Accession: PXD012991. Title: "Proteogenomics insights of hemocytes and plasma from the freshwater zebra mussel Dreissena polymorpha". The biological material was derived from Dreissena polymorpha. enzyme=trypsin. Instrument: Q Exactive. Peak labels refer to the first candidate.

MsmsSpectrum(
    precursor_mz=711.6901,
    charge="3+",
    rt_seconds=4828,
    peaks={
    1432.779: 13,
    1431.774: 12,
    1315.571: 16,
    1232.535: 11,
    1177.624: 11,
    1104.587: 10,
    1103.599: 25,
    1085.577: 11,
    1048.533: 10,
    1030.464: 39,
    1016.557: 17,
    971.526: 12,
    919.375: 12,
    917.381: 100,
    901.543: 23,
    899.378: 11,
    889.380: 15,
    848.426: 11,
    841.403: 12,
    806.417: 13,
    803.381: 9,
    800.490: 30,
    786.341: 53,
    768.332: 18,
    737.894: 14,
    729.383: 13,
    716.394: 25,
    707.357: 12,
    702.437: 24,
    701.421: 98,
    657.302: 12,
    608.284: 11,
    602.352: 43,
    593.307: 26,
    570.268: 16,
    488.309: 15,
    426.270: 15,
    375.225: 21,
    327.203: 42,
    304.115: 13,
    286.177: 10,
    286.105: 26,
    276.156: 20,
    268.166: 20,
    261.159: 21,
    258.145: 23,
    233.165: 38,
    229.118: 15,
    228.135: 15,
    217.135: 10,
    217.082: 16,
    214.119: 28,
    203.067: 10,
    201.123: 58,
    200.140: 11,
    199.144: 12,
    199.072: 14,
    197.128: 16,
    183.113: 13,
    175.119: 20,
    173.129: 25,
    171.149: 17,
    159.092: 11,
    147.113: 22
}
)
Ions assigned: 147.113 = y1, 276.156 = y2, 375.225 = y3, 488.309 = y4, 602.352 = y5, 701.421 = y6, 800.490 = y7, 901.543 = y8, 1016.557 = y9, 1103.599 = y10, 229.118 = b2, 570.268 = b5, 657.302 = b6, 786.341 = b7, 917.381 = b8, 1030.464 = b9, 1232.535 = b11, 1085.577 = y10-18, 768.332 = b7-18, 899.378 = b8-18, 1315.571 = b12-18, 201.123 = a2, 258.145 = a3, 171.149 = internal-VV-28, 199.072 = internal-SE-18, 199.144 = internal-VV, 200.140 = internal-NL-28, 203.067 = internal-SD, 214.119 = internal-VN, 217.082 = internal-SE, 228.135 = internal-NL, 286.105 = internal-SDT-18, 304.115 = internal-SDT, 327.203 = internal-VNL, 426.270 = internal-VVNL
Possible identities:
#1 DLGFHSEMISDTVVNLVEK, 99%
Modifications: none
Chemical formula: C93H149N23O32S
Calculated monoisotopic mass: 2132.0460 Da
Mass error: +1.2 ppm
Bond coverage: 15 of 18
Precursor neutral mass: 2132.048 Da
Stretches of unproven order: D1-L2, G3-H5